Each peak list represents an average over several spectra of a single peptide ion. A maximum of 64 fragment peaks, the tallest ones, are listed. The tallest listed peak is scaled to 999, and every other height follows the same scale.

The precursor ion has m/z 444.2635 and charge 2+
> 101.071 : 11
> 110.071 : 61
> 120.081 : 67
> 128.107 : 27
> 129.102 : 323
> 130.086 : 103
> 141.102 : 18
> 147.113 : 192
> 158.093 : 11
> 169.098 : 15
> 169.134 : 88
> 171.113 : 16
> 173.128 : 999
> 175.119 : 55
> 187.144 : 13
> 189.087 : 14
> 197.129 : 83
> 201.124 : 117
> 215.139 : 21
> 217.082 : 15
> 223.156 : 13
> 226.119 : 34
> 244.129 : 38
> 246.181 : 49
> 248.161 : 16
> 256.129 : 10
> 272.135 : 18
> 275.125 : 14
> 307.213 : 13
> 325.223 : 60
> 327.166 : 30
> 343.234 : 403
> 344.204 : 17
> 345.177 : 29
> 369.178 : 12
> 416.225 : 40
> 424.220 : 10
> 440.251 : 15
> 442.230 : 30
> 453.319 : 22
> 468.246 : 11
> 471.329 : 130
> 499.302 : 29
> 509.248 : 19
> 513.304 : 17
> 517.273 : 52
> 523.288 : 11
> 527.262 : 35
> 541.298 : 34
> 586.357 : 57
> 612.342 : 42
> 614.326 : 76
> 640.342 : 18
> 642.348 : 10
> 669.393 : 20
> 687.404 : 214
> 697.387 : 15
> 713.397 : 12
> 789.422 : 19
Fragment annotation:
129.102  y1-H2O
130.086  y1-NH3
147.113  y1
169.134  internal-PV-CO
173.128  a2
187.144  internal-LT-CO
189.087  internal-TD-CO
197.129  internal-PV
201.124  b2
215.139  internal-LT
217.082  internal-TD
244.129  internal-DK
246.181  y2
325.223  y3-H2O
327.166  internal-TDK-H2O
343.234  y3
344.204  y6++
345.177  internal-TDK
440.251  internal-DKPV
442.230  internal-TDKP
453.319  y4-H2O
471.329  y4
586.357  y5
642.348  b6
669.393  y6-H2O
687.404  y6
Suggested sequence: SLTDKPVK
Confidence in the match: 0.99
Lower-ranked matches: none in contention
Monoisotopic mass: 886.5124 Da; Matched intensity: 78%; Backbone bonds with an ion: 6 of 7; Protein match: 5-methyltetrahydropteroyltriglutamate--homocysteine methyltransferase (metE, P25665); Protein positions: 542-549

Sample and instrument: The sample derives from Escherichia coli. MS2 fragmentation method: HCD.